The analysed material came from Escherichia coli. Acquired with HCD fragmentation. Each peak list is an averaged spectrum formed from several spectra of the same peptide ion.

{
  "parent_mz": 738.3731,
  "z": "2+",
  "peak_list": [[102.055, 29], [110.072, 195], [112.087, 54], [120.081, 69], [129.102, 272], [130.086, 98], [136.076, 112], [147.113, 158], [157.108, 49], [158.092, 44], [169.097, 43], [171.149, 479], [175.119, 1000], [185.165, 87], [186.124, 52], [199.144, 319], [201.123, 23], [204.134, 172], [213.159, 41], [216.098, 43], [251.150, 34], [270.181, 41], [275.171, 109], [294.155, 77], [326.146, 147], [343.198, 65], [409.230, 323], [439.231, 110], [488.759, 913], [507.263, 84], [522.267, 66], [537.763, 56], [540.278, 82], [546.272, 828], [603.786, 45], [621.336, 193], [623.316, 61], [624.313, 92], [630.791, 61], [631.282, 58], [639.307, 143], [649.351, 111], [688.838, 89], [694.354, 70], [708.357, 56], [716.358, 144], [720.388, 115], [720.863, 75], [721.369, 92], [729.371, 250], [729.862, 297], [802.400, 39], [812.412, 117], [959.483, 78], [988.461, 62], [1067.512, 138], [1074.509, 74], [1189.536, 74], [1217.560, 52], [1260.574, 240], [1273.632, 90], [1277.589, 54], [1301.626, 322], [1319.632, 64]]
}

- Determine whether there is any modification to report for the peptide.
  No, none to report.

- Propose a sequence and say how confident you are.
  VVADDFYTRPHR
Chance of being right: 99%
Other possibilities: none

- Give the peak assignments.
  {"175.119": "y1", "409.230": "y3", "488.759": "y7++", "546.272": "y8++", "603.786": "y9++", "639.307": "y10++", "688.838": "y11++", "199.144": "b2", "270.181": "b3", "1067.512": "b9", "1301.626": "b11", "157.108": "y1-H2O", "158.092": "y1-NH3", "649.351": "y5-NH3", "812.412": "y6-NH3", "959.483": "y7-NH3", "1074.509": "y8-NH3", "537.763": "y8-NH3++", "1189.536": "y9-NH3", "1260.574": "y10-NH3", "630.791": "y10-NH3++", "171.149": "a2", "1273.632": "a11", "729.371": "precursor-H2O++", "729.862": "precursor-NH3++", "110.072": "immonium H", "112.087": "immonium R-NH3", "120.081": "immonium F", "136.076": "immonium Y", "631.282": "y10-NH3++ isotope"}

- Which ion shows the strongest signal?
  Assignment for m/z 175.119: y1, i.e. the last residue (R), charge 1+.

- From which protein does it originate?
  Replicative DNA helicase DnaB (dnaB, P0ACB0), residues 55 to 66.